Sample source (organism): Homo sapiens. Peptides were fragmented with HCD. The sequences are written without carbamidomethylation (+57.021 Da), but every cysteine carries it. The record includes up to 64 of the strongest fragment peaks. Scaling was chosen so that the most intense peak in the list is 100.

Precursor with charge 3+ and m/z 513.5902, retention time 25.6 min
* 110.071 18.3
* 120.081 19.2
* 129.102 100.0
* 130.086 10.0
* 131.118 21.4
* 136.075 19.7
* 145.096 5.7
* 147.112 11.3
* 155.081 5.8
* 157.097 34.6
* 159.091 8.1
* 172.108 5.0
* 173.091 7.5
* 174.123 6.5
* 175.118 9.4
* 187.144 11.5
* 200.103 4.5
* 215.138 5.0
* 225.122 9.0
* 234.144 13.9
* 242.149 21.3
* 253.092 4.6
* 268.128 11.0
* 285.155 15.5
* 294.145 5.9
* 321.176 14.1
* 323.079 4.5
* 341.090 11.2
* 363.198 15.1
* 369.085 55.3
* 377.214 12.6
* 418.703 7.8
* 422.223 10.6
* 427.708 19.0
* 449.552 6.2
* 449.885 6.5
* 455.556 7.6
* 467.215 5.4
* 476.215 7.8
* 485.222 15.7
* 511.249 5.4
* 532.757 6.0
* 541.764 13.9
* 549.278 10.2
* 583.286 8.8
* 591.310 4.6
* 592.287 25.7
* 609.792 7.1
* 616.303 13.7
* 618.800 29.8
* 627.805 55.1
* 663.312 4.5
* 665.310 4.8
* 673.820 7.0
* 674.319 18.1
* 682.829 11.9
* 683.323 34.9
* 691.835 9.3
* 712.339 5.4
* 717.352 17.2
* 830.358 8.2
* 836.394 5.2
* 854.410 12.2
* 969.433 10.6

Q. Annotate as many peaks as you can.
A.
  147.11 y1 +K
  234.14 y2 +S
  321.18 y3 +S
  422.22 y4 +T
  616.30 y6 +GH
  717.35 y7 +T
  854.41 y8 +H
  427.71 y8^2
  969.43 y9 +D
  485.22 y9^2
  541.76 y10^2 +L
  592.29 y11^2 +T
  627.81 y12^2 +A
  691.84 y13^2 +Q
  157.10 b1 +[+43.0058]-L
  285.16 b2 +Q
  609.79 b11^2
  130.09 y1-NH3
  836.39 y8-H2O
  418.70 y8-H2O^2
  476.22 y9-H2O^2
  532.76 y10-H2O^2
  583.29 y11-H2O^2
  618.80 y12-H2O^2
  682.83 y13-H2O^2
  683.32 y13-NH3^2
  268.13 b2-NH3
  129.10 a1
  145.10 int. AT-CO
  155.08 int. AT-H2O
  172.11 int. QA-CO
  173.09 int. AT
  187.14 int. TL-CO
  200.10 int. QA
  215.14 int. TL
  253.09 int. DH
  110.07 imm. H

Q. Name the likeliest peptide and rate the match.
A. [+43.0058]-LQATLDHTGHTSSK
Match confidence: high, 99%
Probable co-eluting peptide: TDERDVNYWTSR, 3+, precursor 514.57. Ions: y1 175.12, y3 363.20, y4 549.28, y5 712.34, b7 830.36